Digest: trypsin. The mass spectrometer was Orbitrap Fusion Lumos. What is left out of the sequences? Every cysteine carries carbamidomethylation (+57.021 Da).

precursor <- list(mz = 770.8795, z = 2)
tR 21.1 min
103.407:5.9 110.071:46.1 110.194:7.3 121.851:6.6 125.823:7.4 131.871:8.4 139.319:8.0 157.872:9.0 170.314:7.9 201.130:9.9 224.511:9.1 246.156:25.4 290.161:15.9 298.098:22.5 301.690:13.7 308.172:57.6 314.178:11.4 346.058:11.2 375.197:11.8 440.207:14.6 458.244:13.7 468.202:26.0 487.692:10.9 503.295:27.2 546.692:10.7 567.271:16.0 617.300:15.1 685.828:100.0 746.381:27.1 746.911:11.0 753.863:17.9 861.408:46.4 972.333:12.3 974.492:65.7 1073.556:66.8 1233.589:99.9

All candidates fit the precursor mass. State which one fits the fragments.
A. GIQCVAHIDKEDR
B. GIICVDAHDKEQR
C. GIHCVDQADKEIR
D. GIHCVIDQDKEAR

The answer is D. Count of matched b and y ions: 1 for A, 1 for B, 8 for C and 13 for D.

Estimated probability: 99%
Annotated peaks: 685.83 y11^2, 1233.59 y10, 1073.56 y9, 974.49 y8, 308.17 b3, 861.41 y7, 110.07 immonium H, 503.30 y4, 746.38 y6, 468.20 b4, 246.16 y2, 298.10 HC internal, 567.27 b5, 290.16 b3-H2O, 617.30 y10^2, 440.21 a4, 375.20 y3